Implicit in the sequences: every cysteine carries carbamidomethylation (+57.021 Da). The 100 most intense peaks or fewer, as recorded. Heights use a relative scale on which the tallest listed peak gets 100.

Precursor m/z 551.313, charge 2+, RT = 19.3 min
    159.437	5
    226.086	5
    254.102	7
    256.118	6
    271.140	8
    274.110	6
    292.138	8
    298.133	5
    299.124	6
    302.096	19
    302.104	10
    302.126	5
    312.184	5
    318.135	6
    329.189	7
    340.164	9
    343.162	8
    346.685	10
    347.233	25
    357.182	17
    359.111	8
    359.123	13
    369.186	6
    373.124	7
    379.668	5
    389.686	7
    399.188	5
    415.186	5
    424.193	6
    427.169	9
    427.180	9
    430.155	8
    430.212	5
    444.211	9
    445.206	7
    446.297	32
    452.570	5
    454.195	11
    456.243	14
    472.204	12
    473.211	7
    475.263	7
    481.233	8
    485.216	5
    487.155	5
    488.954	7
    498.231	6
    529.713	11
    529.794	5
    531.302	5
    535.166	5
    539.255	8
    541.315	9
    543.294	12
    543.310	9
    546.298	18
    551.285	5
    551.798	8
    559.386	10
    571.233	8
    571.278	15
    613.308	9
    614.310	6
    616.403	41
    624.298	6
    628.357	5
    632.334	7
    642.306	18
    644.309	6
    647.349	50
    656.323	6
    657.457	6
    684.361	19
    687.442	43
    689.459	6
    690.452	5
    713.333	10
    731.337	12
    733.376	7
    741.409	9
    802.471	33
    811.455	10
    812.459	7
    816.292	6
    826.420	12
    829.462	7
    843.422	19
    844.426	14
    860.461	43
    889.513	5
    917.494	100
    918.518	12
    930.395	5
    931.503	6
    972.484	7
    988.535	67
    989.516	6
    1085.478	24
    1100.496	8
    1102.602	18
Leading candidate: LADDAGLVLSK, probability 99%
Modifications: none
Chemical formula: C48H84N12O17
Explained intensity: 31%
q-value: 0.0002
Precursor neutral mass: 1100.611 Da
Annotation:
347.233,y3
359.123,int. DDAG
415.186,b4
446.297,y4
559.386,y5
616.403,y6
656.323,b7
687.442,y7
802.471,y8
917.494,y9
988.535,y10

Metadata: The proteins were cleaved with trypsin. Tandem mass spectra were obtained on timsTOF Pro.